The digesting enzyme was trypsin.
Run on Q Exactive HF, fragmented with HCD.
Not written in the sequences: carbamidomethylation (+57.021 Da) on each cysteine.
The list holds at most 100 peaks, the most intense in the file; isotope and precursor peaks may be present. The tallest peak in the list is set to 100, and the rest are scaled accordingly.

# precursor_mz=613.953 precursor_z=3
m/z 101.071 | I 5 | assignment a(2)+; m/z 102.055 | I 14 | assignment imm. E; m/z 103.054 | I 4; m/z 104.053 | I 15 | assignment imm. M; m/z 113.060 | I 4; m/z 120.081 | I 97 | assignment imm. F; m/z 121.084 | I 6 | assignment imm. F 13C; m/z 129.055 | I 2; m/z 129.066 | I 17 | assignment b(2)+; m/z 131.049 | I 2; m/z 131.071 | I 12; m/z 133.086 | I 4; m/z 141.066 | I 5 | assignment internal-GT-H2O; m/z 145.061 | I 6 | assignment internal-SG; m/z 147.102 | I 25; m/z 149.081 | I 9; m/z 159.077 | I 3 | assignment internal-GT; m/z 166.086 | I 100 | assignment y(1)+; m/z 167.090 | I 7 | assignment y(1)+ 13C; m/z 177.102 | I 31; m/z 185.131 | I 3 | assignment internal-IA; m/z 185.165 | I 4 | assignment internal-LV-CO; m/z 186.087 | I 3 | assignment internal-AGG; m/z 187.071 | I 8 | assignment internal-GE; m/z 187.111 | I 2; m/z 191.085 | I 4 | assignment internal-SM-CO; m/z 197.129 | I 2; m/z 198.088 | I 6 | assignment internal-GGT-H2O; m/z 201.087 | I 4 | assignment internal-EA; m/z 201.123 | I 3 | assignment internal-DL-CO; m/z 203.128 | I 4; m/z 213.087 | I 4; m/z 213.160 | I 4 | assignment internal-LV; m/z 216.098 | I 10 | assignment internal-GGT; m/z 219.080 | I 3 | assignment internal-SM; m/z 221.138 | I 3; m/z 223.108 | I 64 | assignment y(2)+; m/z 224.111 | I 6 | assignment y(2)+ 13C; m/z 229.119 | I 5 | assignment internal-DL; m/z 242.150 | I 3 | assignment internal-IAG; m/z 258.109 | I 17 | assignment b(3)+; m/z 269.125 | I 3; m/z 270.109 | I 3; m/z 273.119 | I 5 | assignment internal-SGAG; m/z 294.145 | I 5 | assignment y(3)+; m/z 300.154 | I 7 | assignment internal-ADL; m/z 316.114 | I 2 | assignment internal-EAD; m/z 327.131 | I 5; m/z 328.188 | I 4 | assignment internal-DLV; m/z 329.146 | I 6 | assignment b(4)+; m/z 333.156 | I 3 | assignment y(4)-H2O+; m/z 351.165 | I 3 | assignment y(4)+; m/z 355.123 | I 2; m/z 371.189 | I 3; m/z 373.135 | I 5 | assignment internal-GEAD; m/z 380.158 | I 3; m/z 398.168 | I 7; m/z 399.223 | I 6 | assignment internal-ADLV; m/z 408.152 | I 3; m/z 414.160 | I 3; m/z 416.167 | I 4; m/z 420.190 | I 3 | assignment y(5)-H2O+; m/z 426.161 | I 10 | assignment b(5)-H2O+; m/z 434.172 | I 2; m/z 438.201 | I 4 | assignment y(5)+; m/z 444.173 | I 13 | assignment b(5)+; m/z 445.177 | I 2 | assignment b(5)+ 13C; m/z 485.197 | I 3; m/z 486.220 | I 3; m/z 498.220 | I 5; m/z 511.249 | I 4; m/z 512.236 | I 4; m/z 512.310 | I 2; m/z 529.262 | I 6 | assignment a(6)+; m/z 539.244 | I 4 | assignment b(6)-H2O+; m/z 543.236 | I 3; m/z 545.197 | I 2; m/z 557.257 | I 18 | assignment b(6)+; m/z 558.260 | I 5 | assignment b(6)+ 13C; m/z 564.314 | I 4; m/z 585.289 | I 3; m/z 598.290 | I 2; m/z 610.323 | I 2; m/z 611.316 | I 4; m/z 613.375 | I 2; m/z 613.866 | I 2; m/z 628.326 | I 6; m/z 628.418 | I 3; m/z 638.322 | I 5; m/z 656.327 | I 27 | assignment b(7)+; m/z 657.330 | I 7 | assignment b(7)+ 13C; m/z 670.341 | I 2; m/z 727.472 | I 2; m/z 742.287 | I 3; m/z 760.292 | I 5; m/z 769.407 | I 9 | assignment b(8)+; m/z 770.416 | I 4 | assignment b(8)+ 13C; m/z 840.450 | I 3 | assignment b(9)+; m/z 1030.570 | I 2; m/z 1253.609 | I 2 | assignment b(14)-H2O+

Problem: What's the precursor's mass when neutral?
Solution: The neutral mass is 1838.837 Da, from (m/z − 1.00728) × 3.

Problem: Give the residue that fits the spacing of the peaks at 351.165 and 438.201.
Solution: It works out to 87.036, which fits serine (S) (residue mass 87.032).

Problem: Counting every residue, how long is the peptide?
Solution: The peptide is 20 residues long.

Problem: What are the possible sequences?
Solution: {"AGEADLVIAGGTESMSGAGF": 0.99}

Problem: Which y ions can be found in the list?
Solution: y1, y2, y3, y4 and y5.